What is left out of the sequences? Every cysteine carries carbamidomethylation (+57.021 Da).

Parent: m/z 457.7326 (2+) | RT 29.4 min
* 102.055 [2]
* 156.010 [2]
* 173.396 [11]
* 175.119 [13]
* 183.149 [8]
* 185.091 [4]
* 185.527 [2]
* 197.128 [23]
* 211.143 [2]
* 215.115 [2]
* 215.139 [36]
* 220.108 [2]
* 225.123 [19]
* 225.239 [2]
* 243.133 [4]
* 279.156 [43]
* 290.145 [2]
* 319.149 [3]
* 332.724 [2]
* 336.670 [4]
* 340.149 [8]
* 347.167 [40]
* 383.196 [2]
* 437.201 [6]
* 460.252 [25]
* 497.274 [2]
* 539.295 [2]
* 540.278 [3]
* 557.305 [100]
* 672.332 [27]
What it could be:
1. ELDPLGDR (confidence 99%)
PTMs: none | Chemical formula: C38H63N11O15 | Calculated mass: 913.4505 Da | Precursor error: +0.1 ppm | Cleavages seen: 6 of 7 | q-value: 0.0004 | Organism: Ferrimicrobium acidiphilum | Precursor neutral mass: 913.451 Da | Peptide ends: one end was not made by the enzyme | Order not fixed by the main ion series: E1-L2
Peaks accounted for: 557.305 y5, 279.156 y5^2+, 347.167 y3, 215.139 a2, 672.332 y6, 460.252 y4, 225.123 b2-H2O, 175.119 y1, 340.149 b3-H2O, 183.149 PL-CO internal, 437.201 b4-H2O, 243.133 b2, 336.670 y6^2+, 540.278 y5-NH3, 211.143 PL internal, 290.145 y2, 102.055 a1, 539.295 y5-H2O

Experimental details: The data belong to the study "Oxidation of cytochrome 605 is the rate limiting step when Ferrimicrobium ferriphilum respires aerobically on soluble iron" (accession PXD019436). Taxonomy: Ferrimicrobium acidiphilum DSM 19497. Conditions of this sample: run type: fraction series; strain: DSM 19497; material: cells; fraction: basic reverse phase fraction 02. Digestion enzyme: trypsin. Acquisition details: instrument Orbitrap Fusion, fragmentation HCD.